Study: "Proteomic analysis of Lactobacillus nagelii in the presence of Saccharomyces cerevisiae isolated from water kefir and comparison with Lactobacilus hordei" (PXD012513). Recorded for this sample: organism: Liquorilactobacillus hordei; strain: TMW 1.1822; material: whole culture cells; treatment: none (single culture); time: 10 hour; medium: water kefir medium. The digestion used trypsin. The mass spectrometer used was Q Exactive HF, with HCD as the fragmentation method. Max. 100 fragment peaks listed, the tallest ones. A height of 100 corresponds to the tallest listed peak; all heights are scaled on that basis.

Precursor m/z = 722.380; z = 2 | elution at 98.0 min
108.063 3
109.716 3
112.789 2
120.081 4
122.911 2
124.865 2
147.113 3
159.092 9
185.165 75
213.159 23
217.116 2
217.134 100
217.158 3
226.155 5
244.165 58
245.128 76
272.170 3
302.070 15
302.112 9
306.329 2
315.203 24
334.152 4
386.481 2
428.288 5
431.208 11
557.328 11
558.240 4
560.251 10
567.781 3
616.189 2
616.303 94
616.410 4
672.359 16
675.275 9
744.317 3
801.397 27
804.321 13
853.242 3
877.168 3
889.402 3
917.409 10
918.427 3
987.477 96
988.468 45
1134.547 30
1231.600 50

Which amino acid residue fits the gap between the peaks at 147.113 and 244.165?
A gap of 97.052 fits proline (P), residue mass 97.053.

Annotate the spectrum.
120.08: F immonium, 147.11: y(1), 159.09: W immonium, 185.17: a(2), 213.16: b(2), 217.13: int(PF-28), 226.16: y(2)-18, 244.17: y(2), 245.13: int(PF), 315.20: y(3), 334.15: int(FW), 428.29: y(4), 431.21: int(PFW), 557.33: y(5), 560.25: int(PFWE), 567.78: y(9)^2, 616.30: y(10)^2, 672.36: y(6), 675.28: int(PFWED), 801.40: y(7), 804.32: int(PFWEDE), 987.48: y(8), 1134.55: y(9), 1231.60: y(10)

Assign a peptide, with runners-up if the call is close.
VIPFWEDEIAPK (prob. 0.99)

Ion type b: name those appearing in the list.
b2.

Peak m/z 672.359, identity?
Peak at m/z 672.359, assigned y(6): the last 6 residues (DEIAPK), charge 1+.

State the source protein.
2,3-bisphosphoglycerate-dependent phosphoglycerate mutase (gpmA, A0A3Q8CMQ4, Liquorilactobacillus nagelii), residues 159 to 170; the same sequence is also encoded elsewhere (other genes: 1).